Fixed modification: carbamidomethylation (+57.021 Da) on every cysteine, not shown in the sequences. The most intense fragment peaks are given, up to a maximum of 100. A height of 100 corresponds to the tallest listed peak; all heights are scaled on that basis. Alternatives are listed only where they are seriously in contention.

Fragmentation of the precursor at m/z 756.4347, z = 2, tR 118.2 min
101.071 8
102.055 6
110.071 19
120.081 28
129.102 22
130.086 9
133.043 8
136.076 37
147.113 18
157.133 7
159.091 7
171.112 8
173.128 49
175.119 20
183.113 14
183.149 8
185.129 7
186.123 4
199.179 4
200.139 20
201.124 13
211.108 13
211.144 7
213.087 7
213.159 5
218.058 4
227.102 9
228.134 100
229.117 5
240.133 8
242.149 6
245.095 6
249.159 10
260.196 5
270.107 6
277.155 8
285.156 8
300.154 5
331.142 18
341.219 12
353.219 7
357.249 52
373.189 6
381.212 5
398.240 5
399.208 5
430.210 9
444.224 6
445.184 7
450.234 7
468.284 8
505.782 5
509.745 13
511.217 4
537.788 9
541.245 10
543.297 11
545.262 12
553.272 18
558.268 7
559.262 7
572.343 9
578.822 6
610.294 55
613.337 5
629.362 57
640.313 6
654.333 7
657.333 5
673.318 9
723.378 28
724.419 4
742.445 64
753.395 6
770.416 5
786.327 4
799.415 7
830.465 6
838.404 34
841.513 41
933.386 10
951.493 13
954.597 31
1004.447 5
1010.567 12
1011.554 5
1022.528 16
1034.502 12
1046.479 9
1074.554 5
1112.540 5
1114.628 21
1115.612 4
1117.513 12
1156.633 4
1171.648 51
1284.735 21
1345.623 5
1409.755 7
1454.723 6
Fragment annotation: [(147.113, "y(1)"), (260.196, "y(2)"), (357.249, "y(3)"), (572.343, "y(5)"), (629.362, "y(6)"), (742.445, "y(7)"), (841.513, "y(8)"), (954.597, "y(9)"), (1114.628, "y(10)"), (1171.648, "y(11)"), (1284.735, "y(12)"), (228.134, "b(2)"), (341.219, "b(3)"), (398.240, "b(4)"), (558.268, "b(5)"), (770.416, "b(7)"), (129.102, "y(1)-H2O"), (130.086, "y(1)-NH3"), (468.284, "y(4)-NH3"), (211.108, "b(2)-NH3"), (381.212, "b(4)-NH3"), (541.245, "b(5)-NH3"), (654.333, "b(6)-NH3"), (753.395, "b(7)-NH3"), (200.139, "a(2)"), (171.112, "int LG"), (183.149, "int PL-CO"), (211.144, "int PL"), (213.159, "int LV"), (218.058, "int GC"), (285.156, "int NLG"), (331.142, "int LGC"), (373.189, "int CLV"), (430.210, "int GCLV"), (444.224, "int LGCL"), (445.184, "int NLGC"), (101.071, "immonium Q"), (133.043, "immonium C(cam)")]
What it could be:
1) INLGCLVIGSQPLK: 0.99
Molecular formula: C67H118N18O19S; Theoretical neutral mass: 1510.8541 Da; Error: +0.5 ppm; Observed mass: 1510.855 Da; Order not shown by the fragments: I1-N2, S10-Q11
Likely also present: SIPDGSEKGDFIALDLGGSSFR (3+, m/z 756.71): y(1) 175.119, b(2) 201.124, y(5) 553.272, y(6) 610.294, y(7) 723.378, y(8) 838.404, y(9) 951.493, y(10) 1022.528, y(14) 1454.723

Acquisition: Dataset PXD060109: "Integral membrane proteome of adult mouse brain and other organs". Biological source: Mus musculus. Sample conditions: genotype: wild type; material: spleen; extract: integral membrane fraction (carbonate-extracted); time: adult. Proteins were digested with trypsin.